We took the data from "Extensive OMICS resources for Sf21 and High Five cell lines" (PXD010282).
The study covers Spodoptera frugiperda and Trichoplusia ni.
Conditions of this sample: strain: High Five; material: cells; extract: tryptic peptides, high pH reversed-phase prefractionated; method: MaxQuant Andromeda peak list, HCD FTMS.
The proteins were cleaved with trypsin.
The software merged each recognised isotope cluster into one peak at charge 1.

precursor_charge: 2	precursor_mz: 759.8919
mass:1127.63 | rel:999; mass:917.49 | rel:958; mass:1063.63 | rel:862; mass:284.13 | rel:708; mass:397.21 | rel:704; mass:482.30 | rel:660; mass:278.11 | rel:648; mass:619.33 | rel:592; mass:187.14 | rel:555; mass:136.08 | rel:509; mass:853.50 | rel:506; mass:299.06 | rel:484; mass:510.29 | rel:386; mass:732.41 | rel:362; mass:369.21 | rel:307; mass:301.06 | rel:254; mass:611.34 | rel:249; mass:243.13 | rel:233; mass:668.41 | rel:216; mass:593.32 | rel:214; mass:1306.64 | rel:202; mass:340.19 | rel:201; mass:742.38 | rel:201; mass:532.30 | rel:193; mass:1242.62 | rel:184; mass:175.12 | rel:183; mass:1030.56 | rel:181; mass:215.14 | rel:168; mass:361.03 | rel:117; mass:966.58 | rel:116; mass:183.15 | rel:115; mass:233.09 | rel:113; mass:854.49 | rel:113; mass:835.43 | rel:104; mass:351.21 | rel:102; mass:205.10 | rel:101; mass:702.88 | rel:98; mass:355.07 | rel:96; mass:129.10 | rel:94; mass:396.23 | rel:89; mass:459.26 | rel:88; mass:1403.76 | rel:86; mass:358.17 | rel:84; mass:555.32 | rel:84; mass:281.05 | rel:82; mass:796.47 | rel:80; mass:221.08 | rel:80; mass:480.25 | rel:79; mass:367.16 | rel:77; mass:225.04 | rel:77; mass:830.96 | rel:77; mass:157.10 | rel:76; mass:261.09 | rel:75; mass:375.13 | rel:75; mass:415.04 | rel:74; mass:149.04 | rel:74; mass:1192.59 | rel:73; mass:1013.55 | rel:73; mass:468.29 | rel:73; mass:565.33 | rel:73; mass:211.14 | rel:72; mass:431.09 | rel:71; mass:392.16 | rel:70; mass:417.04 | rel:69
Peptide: YNNPLGQISPM(ox)LR
Probability: 0.99
Elemental formula: C66H107N19O20S; Mass error: +2.1 ppm; Bonds covered: 8 of 12; Protein match: Uncharacterized protein LOC113499841 isoform X1 (LOC113499841, A0A7E5W6S0); Species: Trichoplusia ni; Neutral mass: 1517.769 Da
Matched peaks: 1127.63 -> y10, 917.49 -> y8, 1063.63 -> y10-CH4SO, 278.11 -> b2, 619.33 -> y5, 136.08 -> imm. Y, 853.50 -> y8-CH4SO, 732.41 -> y6, 668.41 -> y6-CH4SO, 532.30 -> y4, 175.12 -> y1, 1030.56 -> y9, 966.58 -> y9-CH4SO, 796.47 -> y7-CH4SO, 261.09 -> b2-NH3, 375.13 -> b3-NH3, 1013.55 -> y9-NH3, 468.29 -> y4-CH4SO, 392.16 -> b3